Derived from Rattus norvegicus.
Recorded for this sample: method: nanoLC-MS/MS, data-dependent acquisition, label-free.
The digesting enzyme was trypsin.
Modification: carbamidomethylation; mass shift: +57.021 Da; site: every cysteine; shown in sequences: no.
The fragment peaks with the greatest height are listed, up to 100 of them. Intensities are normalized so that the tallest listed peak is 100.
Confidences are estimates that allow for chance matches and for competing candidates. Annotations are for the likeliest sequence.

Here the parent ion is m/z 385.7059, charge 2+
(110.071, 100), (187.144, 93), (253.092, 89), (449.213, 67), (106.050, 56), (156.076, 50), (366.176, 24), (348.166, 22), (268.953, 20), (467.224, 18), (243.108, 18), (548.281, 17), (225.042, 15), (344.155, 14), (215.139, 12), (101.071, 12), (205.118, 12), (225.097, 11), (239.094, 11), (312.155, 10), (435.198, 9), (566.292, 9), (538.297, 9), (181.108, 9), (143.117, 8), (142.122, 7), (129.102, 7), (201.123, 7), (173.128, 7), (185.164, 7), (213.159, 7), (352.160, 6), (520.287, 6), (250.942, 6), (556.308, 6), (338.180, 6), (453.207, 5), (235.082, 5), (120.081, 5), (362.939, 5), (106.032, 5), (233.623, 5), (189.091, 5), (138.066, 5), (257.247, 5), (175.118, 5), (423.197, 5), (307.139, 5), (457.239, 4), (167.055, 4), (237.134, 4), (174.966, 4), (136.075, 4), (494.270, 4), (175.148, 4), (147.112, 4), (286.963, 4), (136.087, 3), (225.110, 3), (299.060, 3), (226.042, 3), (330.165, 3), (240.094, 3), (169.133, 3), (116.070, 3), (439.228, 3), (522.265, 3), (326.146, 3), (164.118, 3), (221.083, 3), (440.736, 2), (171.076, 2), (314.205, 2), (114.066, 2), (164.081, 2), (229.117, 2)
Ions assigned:
| m/z | ion |
|---|---|
| 106.05 | y(1)+ |
| 110.07 | imm. H |
| 173.13 | internal TV-CO |
| 187.14 | internal IT-CO |
| 201.12 | internal TV |
| 205.12 | y(2)+ |
| 215.14 | internal IT |
| 225.10 | a(2)+ |
| 225.11 | b(4)-H2O++ |
| 229.12 | internal DI |
| 235.08 | b(2)-H2O+ |
| 253.09 | b(2)+ |
| 312.16 | internal DIT-H2O |
| 314.21 | internal ITV |
| 330.17 | internal DIT |
| 338.18 | a(3)+ |
| 348.17 | b(3)-H2O+ |
| 366.18 | b(3)+ |
| 439.23 | a(4)+ |
| 449.21 | b(4)-H2O+ |
| 467.22 | b(4)+ |
| 538.30 | a(5)+ |
| 548.28 | b(5)-H2O+ |
| 566.29 | b(5)+ |
Top hit: HDITVVS, probability 0.95
Intensity explained: 63% | Cleavages seen: 5 of 6 | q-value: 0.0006 | From protein: Pro-epidermal growth factor (Egf, P07522) | Position in protein: 1034-1040 | Taxon: Rattus norvegicus | Order not shown by the fragments: H1-D2